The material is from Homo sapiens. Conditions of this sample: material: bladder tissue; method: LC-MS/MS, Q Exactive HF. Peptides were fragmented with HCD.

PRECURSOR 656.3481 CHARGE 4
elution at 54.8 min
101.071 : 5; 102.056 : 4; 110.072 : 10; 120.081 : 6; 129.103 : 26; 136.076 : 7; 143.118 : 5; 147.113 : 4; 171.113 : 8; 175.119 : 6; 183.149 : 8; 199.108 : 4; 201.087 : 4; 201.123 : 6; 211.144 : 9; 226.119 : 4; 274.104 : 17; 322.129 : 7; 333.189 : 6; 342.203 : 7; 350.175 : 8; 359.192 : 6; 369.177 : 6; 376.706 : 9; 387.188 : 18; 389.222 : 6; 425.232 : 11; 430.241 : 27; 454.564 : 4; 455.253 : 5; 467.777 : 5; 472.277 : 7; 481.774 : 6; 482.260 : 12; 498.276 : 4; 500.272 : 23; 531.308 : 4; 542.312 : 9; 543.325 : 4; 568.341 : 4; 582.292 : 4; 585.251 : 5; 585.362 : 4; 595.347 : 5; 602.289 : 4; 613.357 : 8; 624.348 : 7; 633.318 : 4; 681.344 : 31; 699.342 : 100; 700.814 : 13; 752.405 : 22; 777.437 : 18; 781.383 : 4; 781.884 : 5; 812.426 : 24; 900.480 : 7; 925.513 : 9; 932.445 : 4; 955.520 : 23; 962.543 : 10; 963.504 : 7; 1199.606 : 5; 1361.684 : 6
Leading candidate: Q[Deamidated]RLPQQPLVAEPTAEGEPHLPTGR
Match confidence: 0.85
Could also be: QRLPQ[Deamidated]QPLVAEPTAEGEPHLPTGR (0.15)
The doubt is over which residue is modified.
Mass error: +2.7 ppm | Intensity explained: 33% | Bonds covered: 13 of 23 | Protein match: Transmembrane and coiled-coil domain-containing protein 4 (TMCO4, Q5TGY1) | Location: 9-32 | Species: Homo sapiens | Residues the ladder does not order: Q1-Q5, A10-E11, P12-T13, A14-E15, G16-E17, P18-H19, T22-G23
Marked peaks (first sequence):
y1 175.119
y3 333.189
y4 430.241
y5 543.325
y7 777.437
y7++ 389.222
y9 963.504
y11++ 582.292
y13 1361.684
y13++ 681.344
y13+++ 454.564
y15++ 781.383
b5 624.348
b6 752.405
b6++ 376.706
b7++ 425.232
b8 962.543
b8++ 481.774
b9++ 531.308
a1 102.056
int PTAEGE 585.251
imm(Q) 101.071
imm(H) 110.072
y15++ isotope 781.884